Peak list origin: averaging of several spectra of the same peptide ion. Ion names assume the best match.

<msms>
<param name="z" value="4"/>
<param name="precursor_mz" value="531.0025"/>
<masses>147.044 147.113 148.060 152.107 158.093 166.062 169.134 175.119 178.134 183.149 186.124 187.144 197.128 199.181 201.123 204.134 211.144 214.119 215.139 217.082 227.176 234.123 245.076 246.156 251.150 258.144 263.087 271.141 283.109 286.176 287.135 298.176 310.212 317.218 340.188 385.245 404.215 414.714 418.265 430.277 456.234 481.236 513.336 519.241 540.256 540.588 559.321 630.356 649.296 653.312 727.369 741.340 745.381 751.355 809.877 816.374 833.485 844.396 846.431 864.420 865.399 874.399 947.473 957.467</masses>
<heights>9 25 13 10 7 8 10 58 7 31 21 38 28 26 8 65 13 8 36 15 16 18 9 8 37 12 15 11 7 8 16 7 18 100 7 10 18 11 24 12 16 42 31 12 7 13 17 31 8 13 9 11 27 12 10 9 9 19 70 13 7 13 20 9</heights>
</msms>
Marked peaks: {"y1": 147.113, "y4": 404.215, "y5": 519.241, "y13^2": 741.340, "y14^2": 809.877, "y14^3": 540.256, "y15^2": 874.399, "y17^3": 653.312, "y2-18": 258.144, "y15-18^2": 865.399, "y14^3 isotope": 540.588}
Call: YPIEHYENRDVSVDGAEK
Estimated confidence: 90%
PTMs: none
Monoisotopic mass: 2119.9811 Da
Intensity explained: 11%
Cleavages seen: 7 of 17
Protein match: Uncharacterized protein YbhP (ybhP, P0AAW1)
Location: 102-119
Residues whose order the peaks leave open: P2-I3, Y6-V13, G15-E17

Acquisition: Source species: Escherichia coli. The fragments were produced by HCD.